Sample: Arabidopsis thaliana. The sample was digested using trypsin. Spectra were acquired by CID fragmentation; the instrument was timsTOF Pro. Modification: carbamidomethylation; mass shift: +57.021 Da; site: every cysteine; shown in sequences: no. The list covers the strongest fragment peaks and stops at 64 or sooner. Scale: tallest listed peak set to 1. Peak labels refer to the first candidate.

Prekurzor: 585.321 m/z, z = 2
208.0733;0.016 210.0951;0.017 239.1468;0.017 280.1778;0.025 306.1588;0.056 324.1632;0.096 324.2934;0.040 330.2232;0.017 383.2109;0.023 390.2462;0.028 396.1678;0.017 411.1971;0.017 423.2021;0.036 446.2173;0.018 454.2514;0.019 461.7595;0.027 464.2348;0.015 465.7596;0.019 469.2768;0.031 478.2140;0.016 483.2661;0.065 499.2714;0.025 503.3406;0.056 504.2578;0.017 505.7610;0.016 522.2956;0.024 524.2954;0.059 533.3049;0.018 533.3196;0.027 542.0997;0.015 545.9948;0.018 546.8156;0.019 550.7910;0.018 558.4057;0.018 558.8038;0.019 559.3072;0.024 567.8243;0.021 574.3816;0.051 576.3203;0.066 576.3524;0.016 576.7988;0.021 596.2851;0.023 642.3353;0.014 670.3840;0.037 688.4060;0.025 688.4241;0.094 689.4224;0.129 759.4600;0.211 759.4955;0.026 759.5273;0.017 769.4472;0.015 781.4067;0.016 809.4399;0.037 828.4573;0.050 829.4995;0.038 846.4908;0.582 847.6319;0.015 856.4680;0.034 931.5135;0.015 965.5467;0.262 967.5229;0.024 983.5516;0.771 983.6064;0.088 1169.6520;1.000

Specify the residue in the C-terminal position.
Arginine (R)

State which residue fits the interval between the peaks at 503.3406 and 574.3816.
The gap is 71.0410, which matches alanine (A), residue mass 71.0371.

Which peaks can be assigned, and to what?
1169.6520 precursor | 983.5516 y9 | 846.4908 y8 | 965.5467 y9-18 | 759.4600 y7 | 324.1632 b3 | 576.3203 precursor-18^2 | 483.2661 y9-18^2 | 306.1588 b3-18 | 503.3406 y4 | 574.3816 y5 | 828.4573 y8-18 | 390.2462 y3 | 688.4060 y6 | 596.2851 b6 | 576.7988 precursor-17^2 | 533.3049 y10-17^2 | 411.1971 b4 | 464.2348 b5-18

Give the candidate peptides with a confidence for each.
SVHSANALSKR, almost certain, 99%

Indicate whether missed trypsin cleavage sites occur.
1 altogether: after K10.

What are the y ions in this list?
y3, y4, y5, y6, y7, y8 and y9.

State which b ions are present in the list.
b3, b4 and b6.

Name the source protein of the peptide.
Zinc finger protein CONSTANS-LIKE 9 (COL9, Q9SSE5), residues 31 to 41 (shared; other genes: 1).